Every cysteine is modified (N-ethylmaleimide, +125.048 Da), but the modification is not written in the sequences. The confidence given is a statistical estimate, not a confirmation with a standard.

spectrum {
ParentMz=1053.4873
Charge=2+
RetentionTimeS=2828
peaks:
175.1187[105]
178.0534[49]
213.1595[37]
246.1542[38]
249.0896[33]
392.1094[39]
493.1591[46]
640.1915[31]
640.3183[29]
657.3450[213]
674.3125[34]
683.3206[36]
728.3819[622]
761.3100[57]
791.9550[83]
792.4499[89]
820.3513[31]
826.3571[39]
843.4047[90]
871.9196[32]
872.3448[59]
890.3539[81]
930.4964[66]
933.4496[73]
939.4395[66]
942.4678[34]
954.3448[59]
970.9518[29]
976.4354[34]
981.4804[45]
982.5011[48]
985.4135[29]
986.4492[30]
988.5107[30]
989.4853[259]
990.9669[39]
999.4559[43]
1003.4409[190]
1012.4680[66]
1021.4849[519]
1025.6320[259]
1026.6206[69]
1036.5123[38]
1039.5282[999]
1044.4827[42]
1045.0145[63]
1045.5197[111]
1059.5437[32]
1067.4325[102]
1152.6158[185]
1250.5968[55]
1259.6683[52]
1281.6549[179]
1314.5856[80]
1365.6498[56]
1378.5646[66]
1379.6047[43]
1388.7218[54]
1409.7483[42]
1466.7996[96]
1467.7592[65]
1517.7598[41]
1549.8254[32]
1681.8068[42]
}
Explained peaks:
m/z 175.1187: y1
m/z 246.1542: y2
m/z 249.0896: b2
m/z 392.1094: M[Oxidation]DE internal
m/z 493.1591: b4
m/z 640.1915: b5
m/z 640.3183: y5-NH3
m/z 657.3450: y5
m/z 728.3819: y6
m/z 761.3100: b7-CH4SO
m/z 843.4047: y7
m/z 871.9196: y15^2+
m/z 890.3539: b8-CH4SO
m/z 942.4678: y8
m/z 954.3448: b8
m/z 1003.4409: b9-CH4SO
m/z 1021.4849: prec-CH4SO^2+
m/z 1039.5282: y9
m/z 1044.4827: prec-H2O^2+
m/z 1067.4325: b9
m/z 1152.6158: y10
m/z 1281.6549: y11
m/z 1314.5856: b12-CH4SO
m/z 1378.5646: b12
m/z 1409.7483: y12
Matches: {"TM[Oxidation]DEM[Oxidation]GKEIPVDAPWQAR": 0.99}
Mods: oxidation on M2 and oxidation on M5
Chemical formula: C89H140N24O31S2
Monoisotopic mass: 2104.9558 Da
Mass error: +2.0 ppm
Protein's organism: Rattus norvegicus
Residues whose order the peaks leave open: T1-M2, P14-Q16

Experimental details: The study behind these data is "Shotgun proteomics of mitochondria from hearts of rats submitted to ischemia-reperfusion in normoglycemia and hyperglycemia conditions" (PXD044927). Species of origin: Rattus norvegicus. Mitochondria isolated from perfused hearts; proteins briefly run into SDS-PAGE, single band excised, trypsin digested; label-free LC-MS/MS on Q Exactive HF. Conditions of this sample: material: cardiac mitochondria; treatment: ex vivo ischemia-reperfusion; medium: hyperglycemic Krebs-Henseleit buffer. Digestion of the proteins employed trypsin. Mass spectrometer used: Q Exactive HF.